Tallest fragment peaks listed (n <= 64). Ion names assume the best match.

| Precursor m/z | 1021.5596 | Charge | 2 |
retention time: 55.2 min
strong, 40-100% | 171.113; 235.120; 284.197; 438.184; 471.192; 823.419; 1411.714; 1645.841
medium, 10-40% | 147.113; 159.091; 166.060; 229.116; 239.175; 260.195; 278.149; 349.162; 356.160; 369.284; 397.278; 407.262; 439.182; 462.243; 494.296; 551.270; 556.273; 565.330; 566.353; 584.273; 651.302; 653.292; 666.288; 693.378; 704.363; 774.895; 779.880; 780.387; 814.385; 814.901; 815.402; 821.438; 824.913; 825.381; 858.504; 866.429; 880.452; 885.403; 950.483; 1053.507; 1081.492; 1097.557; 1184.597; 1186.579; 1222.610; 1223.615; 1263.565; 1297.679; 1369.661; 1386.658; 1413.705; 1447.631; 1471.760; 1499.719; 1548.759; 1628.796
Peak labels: 147.113: y1 +K | 260.195: y2 +L | 407.262: y3 +F | 494.296: y4 +S | 565.330: y5 +A | 821.438: y8 +QGA | 950.483: y9 +E | 1097.557: y10 +F | 1184.597: y11 +S | 1297.679: y12 +L | 1411.714: y13 +N | 1548.759: y14 +H | 774.895: y14²⁺ | 1645.841: y15 +P | 823.419: y15²⁺ | 171.113: b2 +VA | 284.197: b3 +L | 397.278: b4 +L | 858.504: b8 | 1628.796: y15-NH3 | 814.901: y15-NH3²⁺ | 369.284: a4 | 235.120: internal PH | 349.162: internal PHN | 462.243: internal LPHN | 815.402: y15-NH3²⁺ 13C
Best candidate: VALLPHNLSFEQGAASFLK (secure)
Cleavages seen: 15 of 18 | Neutral mass: 2041.105 Da | Order not shown by the fragments: V1-A2, Q12-A14

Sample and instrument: Peptides were generated by digestion with trypsin. Measured on Q Exactive HF (HCD).